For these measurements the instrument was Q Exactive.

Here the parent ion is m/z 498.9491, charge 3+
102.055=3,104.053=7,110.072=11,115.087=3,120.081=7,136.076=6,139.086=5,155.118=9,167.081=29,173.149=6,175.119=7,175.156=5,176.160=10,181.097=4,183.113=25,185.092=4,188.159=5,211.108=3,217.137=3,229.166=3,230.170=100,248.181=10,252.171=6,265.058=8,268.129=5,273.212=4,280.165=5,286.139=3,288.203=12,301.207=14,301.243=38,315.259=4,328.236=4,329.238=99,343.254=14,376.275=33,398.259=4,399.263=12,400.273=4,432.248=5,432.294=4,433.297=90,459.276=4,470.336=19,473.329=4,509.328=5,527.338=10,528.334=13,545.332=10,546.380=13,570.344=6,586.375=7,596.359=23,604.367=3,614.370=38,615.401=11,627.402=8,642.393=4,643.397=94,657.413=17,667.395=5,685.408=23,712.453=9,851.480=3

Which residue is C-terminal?
That is lysine (K).

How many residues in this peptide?
10 residues long.

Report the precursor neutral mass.
1493.825 Da, i.e. (m/z − 1.00728) × 3.

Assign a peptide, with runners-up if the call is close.
[TMT6plex]-VPTSAPS[Phospho]LGK[TMT6plex]
Probability: 0.99
Lower-ranked matches: none

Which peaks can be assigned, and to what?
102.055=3 [?],104.053=7 [?],110.072=11 [?],115.087=3 [?],120.081=7 [?],136.076=6 [?],139.086=5 [?],155.118=9 [?],167.081=29 [?],173.149=6 [?],175.119=7 [?],175.156=5 [?],176.160=10 [?],181.097=4 [?],183.113=25 [?],185.092=4 [?],188.159=5 [?],211.108=3 [?],217.137=3 [?],229.166=3 [?],230.170=100 [whole tag],248.181=10 [?],252.171=6 [?],265.058=8 [internal PS[Phospho]],268.129=5 [internal PTS-H2O],273.212=4 [?],280.165=5 [?],286.139=3 [internal PTS],288.203=12 [?],301.207=14 [?],301.243=38 [a1],315.259=4 [?],328.236=4 [?],329.238=99 [b1],343.254=14 [?],376.275=33 [y1],398.259=4 [?],399.263=12 [?],400.273=4 [?],432.248=5 [?],432.294=4 [?],433.297=90 [y2],459.276=4 [?],470.336=19 [?],473.329=4 [?],509.328=5 [b3-H2O],527.338=10 [b3],528.334=13 [?],545.332=10 [?],546.380=13 [y3],570.344=6 [?],586.375=7 [a4],596.359=23 [b4-H2O],604.367=3 [?],614.370=38 [b4],615.401=11 [y4-H3PO4],627.402=8 [?],642.393=4 [?],643.397=94 [?],657.413=17 [a5],667.395=5 [b5-H2O],685.408=23 [b5],712.453=9 [y5-H3PO4],851.480=3 [b7-H3PO4]